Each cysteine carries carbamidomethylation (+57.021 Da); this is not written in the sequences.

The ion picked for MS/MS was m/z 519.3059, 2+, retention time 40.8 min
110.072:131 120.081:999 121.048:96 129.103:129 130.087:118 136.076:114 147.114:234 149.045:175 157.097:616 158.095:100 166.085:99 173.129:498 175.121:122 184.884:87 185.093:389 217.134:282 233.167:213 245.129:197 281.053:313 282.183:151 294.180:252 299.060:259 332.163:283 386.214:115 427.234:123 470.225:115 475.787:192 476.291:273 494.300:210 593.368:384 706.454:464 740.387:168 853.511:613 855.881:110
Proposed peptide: SPFLVSLFK (prob. 99%)
Modifications: none
Formula: C52H80N10O12
Calculated monoisotopic mass: 1036.5957 Da
Error: +1.5 ppm
Measured neutral mass: 1036.597 Da
Order taken from the database: S6-L7
What each peak is:
mz,ion
147.114,y1
294.180,y2
494.300,y4
593.368,y5
706.454,y6
475.787,y8²⁺
185.093,b2
332.163,b3
129.103,y1-H2O
130.087,y1-NH3
476.291,y4-H2O
427.234,b4-H2O
157.097,a2
217.134,internal PF-CO
245.129,internal PF
120.081,Imm-F

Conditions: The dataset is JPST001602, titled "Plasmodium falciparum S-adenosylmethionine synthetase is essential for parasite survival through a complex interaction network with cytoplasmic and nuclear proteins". Conditions of this sample: organism: Plasmodium falciparum; strain: NF54; extract: streptavidin pull-down of biotinylated proteins; method: nanoLC-MS/MS Orbitrap Exploris 480 DDA positive mode. The peptides result from digestion with trypsin. MS2 fragmentation method: HCD.